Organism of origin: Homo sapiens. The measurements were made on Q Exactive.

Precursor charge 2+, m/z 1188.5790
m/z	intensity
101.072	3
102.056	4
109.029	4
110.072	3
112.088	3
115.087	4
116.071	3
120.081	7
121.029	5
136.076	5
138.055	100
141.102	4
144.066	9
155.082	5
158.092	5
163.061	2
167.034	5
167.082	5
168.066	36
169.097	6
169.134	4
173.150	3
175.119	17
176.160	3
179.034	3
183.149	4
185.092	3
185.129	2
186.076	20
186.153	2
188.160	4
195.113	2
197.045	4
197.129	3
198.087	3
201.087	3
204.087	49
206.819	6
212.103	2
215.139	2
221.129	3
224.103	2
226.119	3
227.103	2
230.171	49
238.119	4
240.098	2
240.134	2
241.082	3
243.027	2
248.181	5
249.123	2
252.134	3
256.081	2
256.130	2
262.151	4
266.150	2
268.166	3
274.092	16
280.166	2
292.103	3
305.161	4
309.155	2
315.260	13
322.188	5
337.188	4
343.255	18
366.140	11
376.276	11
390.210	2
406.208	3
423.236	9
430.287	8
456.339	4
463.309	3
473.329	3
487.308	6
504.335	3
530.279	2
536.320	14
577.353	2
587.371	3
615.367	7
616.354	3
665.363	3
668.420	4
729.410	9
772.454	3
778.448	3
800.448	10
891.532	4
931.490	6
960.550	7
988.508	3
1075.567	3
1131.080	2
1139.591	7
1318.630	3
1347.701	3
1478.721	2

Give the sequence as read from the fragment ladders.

Precursor: m/z 1188.5790; charge: 2+; neutral mass: 2375.143 Da.

y series (read from the C-terminus; start 19.018, water plus a proton):
y1 175.119: +156.101 = R
y2 322.188: +147.069 = F
y3 423.236: +101.048 = T
y4 536.320: +113.084 = L/I
y5 665.363: +129.043 = E
y6 778.448: +113.085 = L/I
y7 891.532: +113.084 = L/I
Taking the last y ion from MH+ leaves 1484.62 = unidentified residues

b series read N-terminus first; origin at a proton (1.007):
b1 343.255: +342.248 = L/I with the terminal +229.16
b2 430.287: +87.032 = S
b3 487.308: +57.021 = G
b4 615.367: +128.059 = Q
b5 729.410: +114.043 = N
b6 800.448: +71.038 = A
b7 931.490: +131.042 = M
b8 988.508: +57.018 = G
b? 1318.630: +330.122 = unidentified residues

Across the two ladders, b 1318.630 to the complement of y 891.532: 167.00 = S(+79.97)

Result: [TMT6plex]-LSGQNAMG{330.122}S[Phospho]LLELTFR, incomplete where a mass is shown. Any L could be I.

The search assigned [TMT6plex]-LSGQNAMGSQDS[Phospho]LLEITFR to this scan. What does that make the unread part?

330.122: SQD, 330.118 by calculation
The peptide's calculated mass is 2375.140 Da.

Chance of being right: 0.98
Identified fragments: 175.119 (y1), 322.188 (y2), 423.236 (y3), 536.320 (y4), 665.363 (y5), 778.448 (y6), 891.532 (y7), 343.255 (b1), 430.287 (b2), 487.308 (b3), 615.367 (b4), 729.410 (b5), 800.448 (b6), 931.490 (b7), 988.508 (b8), 1318.630 (b11), 158.092 (y1-NH3), 305.161 (y2-NH3), 406.208 (y3-NH3), 960.550 (y8-H3PO4), 1347.701 (y12-H3PO4), 1478.721 (y13-H3PO4), 315.260 (a1), 587.371 (a4), 772.454 (a6), 1139.591 (prec-H3PO4(2+)), 101.072 (imm. Q), 102.056 (imm. E), 112.088 (imm. R-NH3), 120.081 (imm. F), 230.171 (cleaved tag)